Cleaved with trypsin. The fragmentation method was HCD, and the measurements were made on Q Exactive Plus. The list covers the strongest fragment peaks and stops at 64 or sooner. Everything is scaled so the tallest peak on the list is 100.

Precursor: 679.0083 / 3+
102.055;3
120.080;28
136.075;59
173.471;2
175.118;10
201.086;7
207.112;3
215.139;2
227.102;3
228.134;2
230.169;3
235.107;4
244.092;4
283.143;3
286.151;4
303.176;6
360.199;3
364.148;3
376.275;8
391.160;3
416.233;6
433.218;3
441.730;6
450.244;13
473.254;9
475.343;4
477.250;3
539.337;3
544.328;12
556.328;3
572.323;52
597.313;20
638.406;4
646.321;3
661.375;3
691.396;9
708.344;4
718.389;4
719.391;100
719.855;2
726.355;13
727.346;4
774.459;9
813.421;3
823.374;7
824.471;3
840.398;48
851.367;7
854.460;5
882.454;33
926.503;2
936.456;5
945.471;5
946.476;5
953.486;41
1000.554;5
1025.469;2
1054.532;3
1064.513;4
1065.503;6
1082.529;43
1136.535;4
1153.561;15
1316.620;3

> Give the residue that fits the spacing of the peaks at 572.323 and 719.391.
Observed difference: 147.068. Matching residue: phenylalanine (F). Residue mass: 147.068.

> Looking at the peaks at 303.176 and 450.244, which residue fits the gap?
The difference is 147.068, which corresponds to phenylalanine (F), residue mass 147.068.

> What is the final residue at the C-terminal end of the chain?
Arginine [R].

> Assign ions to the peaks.
immonium E 102.055; immonium F 120.080; immonium Y 136.075; y1 175.118; internal-AE 201.086; internal-YA-CO 207.112; internal-LN 228.134; intact tag 230.169; internal-YA 235.107; internal-NE 244.092; y2-NH3 286.151; y2 303.176; internal-YAE 364.148; internal-NEF 391.160; b2 416.233; y3-NH3 433.218; y3 450.244; b3 473.254; a4 544.328; b4 572.323; y4 597.313; a5 691.396; y5-H2O 708.344; b5 719.391; y5 726.355; y6-NH3 823.374; y6 840.398; a6 854.460; b6 882.454; y7-NH3 936.456; b7 953.486; a8 1054.532; b8-H2O 1064.513; y8-NH3 1065.503; b8 1082.529; y9-NH3 1136.535; y9 1153.561; y10 1316.620

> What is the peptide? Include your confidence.
1. [TMT6plex]-ADGVFYAELNEFFQR (confidence 0.99)

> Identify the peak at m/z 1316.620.
The identity of the m/z 1316.620 peak is y10: the last 10 residues (YAELNEFFQR), charge 1+.

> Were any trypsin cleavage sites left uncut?
Count: 0.